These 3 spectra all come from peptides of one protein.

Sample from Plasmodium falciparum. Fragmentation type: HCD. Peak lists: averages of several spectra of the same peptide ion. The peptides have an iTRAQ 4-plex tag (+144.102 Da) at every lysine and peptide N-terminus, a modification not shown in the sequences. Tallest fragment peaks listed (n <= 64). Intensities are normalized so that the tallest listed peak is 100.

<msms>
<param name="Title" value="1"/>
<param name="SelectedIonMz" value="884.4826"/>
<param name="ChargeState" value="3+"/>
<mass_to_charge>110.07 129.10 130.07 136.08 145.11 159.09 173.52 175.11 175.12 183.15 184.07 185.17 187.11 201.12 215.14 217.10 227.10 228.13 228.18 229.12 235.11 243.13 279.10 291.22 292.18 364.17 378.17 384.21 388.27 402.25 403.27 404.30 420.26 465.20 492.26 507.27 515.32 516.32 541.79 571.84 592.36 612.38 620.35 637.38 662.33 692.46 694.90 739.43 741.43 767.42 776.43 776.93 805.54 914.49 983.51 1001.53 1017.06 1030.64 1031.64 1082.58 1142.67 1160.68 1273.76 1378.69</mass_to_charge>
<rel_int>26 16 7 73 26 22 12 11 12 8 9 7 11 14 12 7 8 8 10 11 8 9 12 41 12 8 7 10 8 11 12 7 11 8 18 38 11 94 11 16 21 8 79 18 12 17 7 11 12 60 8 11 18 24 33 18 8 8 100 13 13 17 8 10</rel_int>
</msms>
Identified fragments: [(291.22, "y1 +K"), (420.26, "y2 +E"), (692.46, "y3 +K"), (805.54, "y4 +L"), (403.27, "y4²⁺"), (1031.64, "y6 +PE"), (516.32, "y6²⁺"), (1160.68, "y7 +E"), (1273.76, "y8 +I"), (637.38, "y8²⁺"), (694.90, "y9²⁺ +D"), (776.43, "y10²⁺ +Y"), (292.18, "b1 +F"), (507.27, "b3 +TN"), (620.35, "b4 +L"), (767.42, "b5 +F"), (914.49, "b6 +F"), (1001.53, "b7 +S"), (1378.69, "b10 +VYD"), (402.25, "y2-H2O"), (1142.67, "y7-H2O"), (571.84, "y7-H2O²⁺"), (983.51, "b7-H2O"), (1082.58, "b8-H2O"), (592.36, "a4"), (739.43, "a5"), (187.11, "SV internal"), (201.12, "DI-CO internal"), (215.14, "IE-CO internal"), (217.10, "FS-H2O internal"), (227.10, "EP internal"), (228.13, "NL internal"), (229.12, "DI internal"), (235.11, "FS internal"), (243.13, "IE internal"), (279.10, "YD internal"), (378.17, "VYD internal"), (465.20, "SVYD internal"), (612.38, "PELK internal"), (741.43, "PELKE internal"), (136.08, "imm. Y"), (145.11, "intact tag"), (776.93, "y10²⁺+i")]
Best hit: FTNLFFSVYDIEPELKEK (confidence 99%)

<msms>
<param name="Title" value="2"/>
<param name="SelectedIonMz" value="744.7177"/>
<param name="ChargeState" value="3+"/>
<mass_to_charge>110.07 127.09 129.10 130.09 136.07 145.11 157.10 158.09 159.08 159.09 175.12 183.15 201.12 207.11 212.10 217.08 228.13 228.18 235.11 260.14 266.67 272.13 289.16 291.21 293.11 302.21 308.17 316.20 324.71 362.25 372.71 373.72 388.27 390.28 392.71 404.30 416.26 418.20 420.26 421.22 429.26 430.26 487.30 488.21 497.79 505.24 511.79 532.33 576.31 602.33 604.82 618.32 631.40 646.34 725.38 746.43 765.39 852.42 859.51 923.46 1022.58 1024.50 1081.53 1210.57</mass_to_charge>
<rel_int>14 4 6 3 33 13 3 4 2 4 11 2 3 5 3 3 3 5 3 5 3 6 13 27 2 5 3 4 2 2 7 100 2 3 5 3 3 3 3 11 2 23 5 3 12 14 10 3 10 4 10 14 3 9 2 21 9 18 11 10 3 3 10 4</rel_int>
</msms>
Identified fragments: [(175.12, "y1 +R"), (289.16, "y2 +N"), (418.20, "y3 +E"), (505.24, "y4 +S"), (618.32, "y5 +L"), (765.39, "y6 +F"), (852.42, "y7 +S"), (923.46, "y8 +A"), (1024.50, "y9 +T"), (1081.53, "y10 +G"), (1210.57, "y11 +E"), (260.14, "b1 +D"), (532.33, "b2 +K"), (266.67, "b2²⁺"), (631.40, "b3 +V"), (316.20, "b3²⁺"), (746.43, "b4 +D"), (373.72, "b4²⁺"), (859.51, "b5 +L"), (430.26, "b5²⁺"), (1022.58, "b6 +Y"), (511.79, "b6²⁺"), (576.31, "b7²⁺ +E"), (604.82, "b8²⁺ +G"), (158.09, "y1-NH3"), (272.13, "y2-NH3"), (488.21, "y4-NH3"), (646.34, "b9-H2O²⁺"), (725.38, "b11-H2O²⁺"), (159.08, "GT internal"), (201.12, "LS internal"), (207.11, "SF-CO internal"), (217.08, "SE internal"), (235.11, "SF internal"), (293.11, "YE internal"), (487.30, "KVD internal"), (136.07, "imm. Y"), (145.11, "intact tag")]
Best hit: DKVDLYEGTASFLSENR (confidence 99%)

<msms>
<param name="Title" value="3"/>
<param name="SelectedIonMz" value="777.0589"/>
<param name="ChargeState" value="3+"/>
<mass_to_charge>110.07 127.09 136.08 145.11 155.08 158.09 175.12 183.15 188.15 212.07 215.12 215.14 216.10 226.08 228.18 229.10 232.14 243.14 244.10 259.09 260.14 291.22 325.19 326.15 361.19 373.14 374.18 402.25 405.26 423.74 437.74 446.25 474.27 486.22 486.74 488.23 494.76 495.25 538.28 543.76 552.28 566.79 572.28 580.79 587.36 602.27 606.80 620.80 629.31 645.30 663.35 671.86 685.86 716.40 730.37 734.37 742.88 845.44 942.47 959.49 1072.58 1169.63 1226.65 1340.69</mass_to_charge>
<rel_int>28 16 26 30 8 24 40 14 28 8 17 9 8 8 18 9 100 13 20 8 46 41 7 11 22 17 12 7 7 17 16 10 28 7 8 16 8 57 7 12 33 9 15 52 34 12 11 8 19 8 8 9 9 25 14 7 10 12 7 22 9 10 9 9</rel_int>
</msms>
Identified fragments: [(175.12, "y1 +R"), (232.14, "y2 +G"), (361.19, "y3 +E"), (474.27, "y4 +L"), (587.36, "y5 +I"), (716.40, "y6 +E"), (845.44, "y7 +E"), (959.49, "y8 +N"), (1072.58, "y9 +L"), (1169.63, "y10 +P"), (1226.65, "y11 +G"), (1340.69, "y12 +N"), (260.14, "b1 +D"), (374.18, "b2 +N"), (488.23, "b3 +N"), (602.27, "b4 +N"), (437.74, "b5²⁺ +K"), (495.25, "b6²⁺ +D"), (552.28, "b7²⁺ +N"), (580.79, "b8²⁺ +G"), (629.31, "b9²⁺ +P"), (685.86, "b10²⁺ +L"), (742.88, "b11²⁺ +N"), (158.09, "y1-NH3"), (215.12, "y2-NH3"), (942.47, "y8-NH3"), (486.74, "b6-NH3²⁺"), (543.76, "b7-NH3²⁺"), (572.28, "b8-NH3²⁺"), (620.80, "b9-NH3²⁺"), (734.37, "b11-NH3²⁺"), (127.09, "GP-CO internal"), (155.08, "GP internal"), (215.14, "EI-CO internal"), (216.10, "NE-CO internal"), (226.08, "NE-H2O internal"), (229.10, "NN internal"), (243.14, "EI internal"), (244.10, "NE internal"), (259.09, "EE internal"), (325.19, "PLN internal"), (373.14, "NEE internal"), (486.22, "LNEE internal"), (145.11, "intact tag")]
Best hit: DNNNKDNGPLNEEILEGR (confidence 99%)

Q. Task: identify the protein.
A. Glutathione reductase (GR, O15770).

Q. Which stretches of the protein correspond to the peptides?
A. DKVDLYEGTASFLSENR (148-164), DNNNKDNGPLNEEILEGR (172-189), FTNLFFSVYDIEPELKEK (463-480).

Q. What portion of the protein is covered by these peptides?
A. Residue count: 53 covered of 546 total (10%).